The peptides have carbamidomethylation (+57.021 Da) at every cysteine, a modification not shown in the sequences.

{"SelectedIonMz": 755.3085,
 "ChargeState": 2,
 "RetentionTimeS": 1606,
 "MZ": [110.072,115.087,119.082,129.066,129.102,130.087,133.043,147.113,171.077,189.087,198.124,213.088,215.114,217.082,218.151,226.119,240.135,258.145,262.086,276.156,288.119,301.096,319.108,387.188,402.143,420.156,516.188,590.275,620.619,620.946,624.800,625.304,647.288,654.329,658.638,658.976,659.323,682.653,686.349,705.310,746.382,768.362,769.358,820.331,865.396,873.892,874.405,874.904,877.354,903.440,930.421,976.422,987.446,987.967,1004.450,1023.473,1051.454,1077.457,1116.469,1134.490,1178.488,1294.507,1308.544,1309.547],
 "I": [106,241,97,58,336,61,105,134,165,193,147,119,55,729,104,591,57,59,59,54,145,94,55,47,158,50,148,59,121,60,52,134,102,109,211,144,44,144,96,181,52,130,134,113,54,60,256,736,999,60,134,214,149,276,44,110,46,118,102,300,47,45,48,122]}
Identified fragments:
- 147.113: y1 +K
- 218.151: y2 +A
- 590.275: y5 +NEE
- 705.310: y6 +D
- 820.331: y7 +D
- 877.354: y8 +G
- 976.422: y9 +V
- 1077.457: y10 +T
- 1134.490: y11 +G
- 1294.507: y12 +C
- 129.102: y1-H2O
- 130.087: y1-NH3
- 1116.469: y11-H2O
- 516.188: b5-H2O
- 240.135: internal GTV-H2O
- 258.145: internal GTV
- 301.096: internal TCG-H2O
- 319.108: internal TCG
- 420.156: internal TCGT
- 133.043: immonium C(cam)
Likeliest peptide: [Carbamyl]-ATCGTVGDDNEEAK
Match confidence: very strong
Molecular formula: C57H92N18O28S
Theoretical neutral mass: 1508.6049 Da
Bonds covered: 10 of 13
Protein match: Coilin (COIL, P38432)
Protein's organism: Homo sapiens
Precursor neutral mass: 1508.602 Da
Order not shown by the fragments: A1-T2, N10-E12

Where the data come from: The sample was prepared from Homo sapiens. Recorded for this sample: strain: U2OS; treatment: untreated; time: 0 h; extract: His10-SUMO-2 conjugate purification (denaturing). enzyme=trypsin. Dissociation method: HCD.